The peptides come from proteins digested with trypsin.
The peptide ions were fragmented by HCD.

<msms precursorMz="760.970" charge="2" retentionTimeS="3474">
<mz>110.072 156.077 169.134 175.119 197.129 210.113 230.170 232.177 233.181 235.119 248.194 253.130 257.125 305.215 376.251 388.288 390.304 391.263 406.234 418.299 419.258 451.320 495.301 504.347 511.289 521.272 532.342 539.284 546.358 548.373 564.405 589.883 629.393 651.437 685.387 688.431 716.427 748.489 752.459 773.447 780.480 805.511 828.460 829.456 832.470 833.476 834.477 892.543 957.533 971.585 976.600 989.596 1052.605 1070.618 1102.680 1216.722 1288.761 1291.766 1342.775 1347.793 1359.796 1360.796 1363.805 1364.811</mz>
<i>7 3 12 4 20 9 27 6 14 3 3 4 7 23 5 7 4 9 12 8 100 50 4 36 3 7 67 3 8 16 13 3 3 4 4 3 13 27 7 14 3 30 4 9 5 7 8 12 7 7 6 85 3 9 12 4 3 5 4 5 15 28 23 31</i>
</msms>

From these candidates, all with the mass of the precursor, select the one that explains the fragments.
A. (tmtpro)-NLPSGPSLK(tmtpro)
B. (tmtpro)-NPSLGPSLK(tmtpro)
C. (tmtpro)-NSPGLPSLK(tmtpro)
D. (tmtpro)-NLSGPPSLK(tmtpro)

Option A, (tmtpro)-NLPSGPSLK(tmtpro). b and y ions matched: 16 for A, 11 for B, 9 for C and 12 for D.

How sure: confident, 99%
Identified fragments: {"b1": 419.258, "y7": 989.596, "b2": 532.342, "y1": 451.320, "a2": 504.347, "y5": 805.511, "y4": 748.489, "tag ion": 305.215, "b5": 773.447, "y2": 564.405, "b4": 716.427, "y8": 1102.680, "y6": 892.543, "a1": 391.263, "b8": 1070.618, "b7": 957.533, "p-NH3++": 752.459, "y7-H2O": 971.585, "y7++": 495.301, "y3": 651.437, "a4": 688.431, "b3": 629.393, "internal PSGPSL": 539.284, "b8-H2O": 1052.605}